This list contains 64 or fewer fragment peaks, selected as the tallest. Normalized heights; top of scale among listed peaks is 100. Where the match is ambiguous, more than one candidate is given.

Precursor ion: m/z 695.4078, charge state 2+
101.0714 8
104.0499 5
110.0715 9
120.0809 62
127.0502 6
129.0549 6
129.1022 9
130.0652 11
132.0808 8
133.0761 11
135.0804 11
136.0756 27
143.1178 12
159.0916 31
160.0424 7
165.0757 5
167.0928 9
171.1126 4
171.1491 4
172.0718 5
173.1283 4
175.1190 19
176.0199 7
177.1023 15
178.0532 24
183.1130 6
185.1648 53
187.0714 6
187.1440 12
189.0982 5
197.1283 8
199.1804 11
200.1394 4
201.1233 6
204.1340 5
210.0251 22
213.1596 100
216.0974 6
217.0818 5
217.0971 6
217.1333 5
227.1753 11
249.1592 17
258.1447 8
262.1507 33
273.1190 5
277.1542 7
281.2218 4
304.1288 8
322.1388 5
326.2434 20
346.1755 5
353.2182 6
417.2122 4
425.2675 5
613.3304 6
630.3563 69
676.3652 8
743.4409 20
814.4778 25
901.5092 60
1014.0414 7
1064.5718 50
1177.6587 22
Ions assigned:
175.1190 y(1) +R
630.3563 y(6)
743.4409 y(7) +L
814.4778 y(8) +A
901.5092 y(9) +S
1064.5718 y(10) +Y
1177.6587 y(11) +L
213.1596 b(2) +VL
326.2434 b(3) +L
613.3304 y(6)-NH3
185.1648 a(2)
173.1283 int(TV-CO)
183.1130 int(TV-H2O)
199.1804 int(LL-CO)
201.1233 int(TV)
227.1753 int(LL)
249.1592 int(LY-CO)
258.1447 int(TVG)
277.1542 int(LY)
304.1288 int(YSA-H2O)
322.1388 int(YSA)
136.0756 imm. Y
Assignment: VLLYSALPTVGTR (confidence 99%)
Modified residues: none; Matched intensity: 56%; Observed mass: 1388.801 Da; Stretches of unproven order: V1-L2, P8-T12

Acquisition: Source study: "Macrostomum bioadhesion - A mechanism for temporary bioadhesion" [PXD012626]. This sample is of Macrostomum lignano origin. The sample: strain: DV1; material: adhesive footprints. Peptides were produced with trypsin as the protease. Measured on Q Exactive (HCD).